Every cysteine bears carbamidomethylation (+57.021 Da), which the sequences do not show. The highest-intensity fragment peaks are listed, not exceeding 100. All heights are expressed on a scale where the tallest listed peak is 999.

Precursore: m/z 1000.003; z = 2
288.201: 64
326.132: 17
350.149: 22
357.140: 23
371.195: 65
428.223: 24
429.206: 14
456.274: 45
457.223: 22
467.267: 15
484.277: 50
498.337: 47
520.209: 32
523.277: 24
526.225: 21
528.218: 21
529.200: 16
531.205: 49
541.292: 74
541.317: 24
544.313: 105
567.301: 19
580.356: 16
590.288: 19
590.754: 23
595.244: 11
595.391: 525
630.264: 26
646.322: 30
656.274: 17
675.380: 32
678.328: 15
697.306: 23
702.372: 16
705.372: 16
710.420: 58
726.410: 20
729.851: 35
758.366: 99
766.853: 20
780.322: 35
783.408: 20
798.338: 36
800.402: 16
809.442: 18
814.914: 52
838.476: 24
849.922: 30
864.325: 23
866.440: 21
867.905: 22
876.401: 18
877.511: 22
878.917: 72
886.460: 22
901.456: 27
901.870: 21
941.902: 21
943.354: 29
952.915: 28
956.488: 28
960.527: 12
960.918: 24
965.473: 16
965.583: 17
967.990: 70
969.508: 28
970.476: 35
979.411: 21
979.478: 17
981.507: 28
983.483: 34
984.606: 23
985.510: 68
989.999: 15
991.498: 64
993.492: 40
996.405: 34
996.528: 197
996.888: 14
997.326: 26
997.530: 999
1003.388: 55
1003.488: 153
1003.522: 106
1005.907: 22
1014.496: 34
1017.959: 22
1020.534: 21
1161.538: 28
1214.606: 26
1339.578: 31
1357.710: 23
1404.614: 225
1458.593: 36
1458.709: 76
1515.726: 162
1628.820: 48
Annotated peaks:
288.201	y2
371.195	b3
484.277	b4
498.337	y4
523.277	b5-H2O
541.292	b5
595.391	y5
710.420	y6
729.851	y12++
758.366	y13++
814.914	y14++
838.476	y7
985.510	y8
991.498	precursor-NH3++
1014.496	b9
1161.538	b10
1214.606	y10
1404.614	b12
1458.709	y12
1515.726	y13
1628.820	y14
Sequences that fit:
* LQELGPM[+15.9949]TQM[+15.9949]QDPPLLR | 0.99
Monoisotopic mass: 1997.9914 Da
Cleavages seen: 10 of 16
Measured neutral mass: 1997.991 Da

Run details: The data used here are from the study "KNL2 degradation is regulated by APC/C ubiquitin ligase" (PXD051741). The specimen is from Arabidopsis thaliana. Recorded for this sample: extract: IgG bead affinity purification, in-gel tryptic digest. Peptides were produced with trypsin as the protease. MS/MS acquired on maXis.